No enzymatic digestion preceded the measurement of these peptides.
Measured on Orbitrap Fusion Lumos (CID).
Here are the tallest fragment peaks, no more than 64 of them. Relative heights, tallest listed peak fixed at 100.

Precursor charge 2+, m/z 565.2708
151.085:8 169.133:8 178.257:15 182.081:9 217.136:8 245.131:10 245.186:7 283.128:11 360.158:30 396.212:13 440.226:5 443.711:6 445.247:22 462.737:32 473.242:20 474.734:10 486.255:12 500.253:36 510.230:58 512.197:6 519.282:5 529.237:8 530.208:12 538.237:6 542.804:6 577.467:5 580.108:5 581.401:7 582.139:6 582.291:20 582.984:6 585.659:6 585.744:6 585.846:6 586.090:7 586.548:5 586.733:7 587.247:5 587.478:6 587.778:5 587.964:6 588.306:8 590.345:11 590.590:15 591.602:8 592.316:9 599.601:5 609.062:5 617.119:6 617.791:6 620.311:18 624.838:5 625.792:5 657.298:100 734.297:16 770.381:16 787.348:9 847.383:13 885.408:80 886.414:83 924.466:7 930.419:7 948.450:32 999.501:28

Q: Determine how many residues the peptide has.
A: It contains 9 residues.

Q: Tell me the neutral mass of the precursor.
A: Taking the proton mass 1.00728 off the m/z and then multiplying by 2 gives 1128.527 Da.

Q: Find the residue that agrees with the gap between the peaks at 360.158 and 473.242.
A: The gap comes to 113.084. The residue that fits is leucine or isoleucine (L/I), residue mass 113.084.

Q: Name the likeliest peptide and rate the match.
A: LMDIFGDRY
Confidence: 0.99

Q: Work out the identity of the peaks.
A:
mz,ion
182.081,y1
217.136,a2
245.131,b2
360.158,b3
445.247,a4
473.242,b4
474.734,b8^2+
510.230,y4
592.316,a5
620.311,b5
657.298,y5
770.381,y6
885.408,y7
886.414,y7 13C
948.450,b8
Likely co-fragmented peptide: ETESTWLTY/2 at m/z 565.26, with y2 283.128, y3 396.212, y4 582.291, b6 734.297, b7 847.383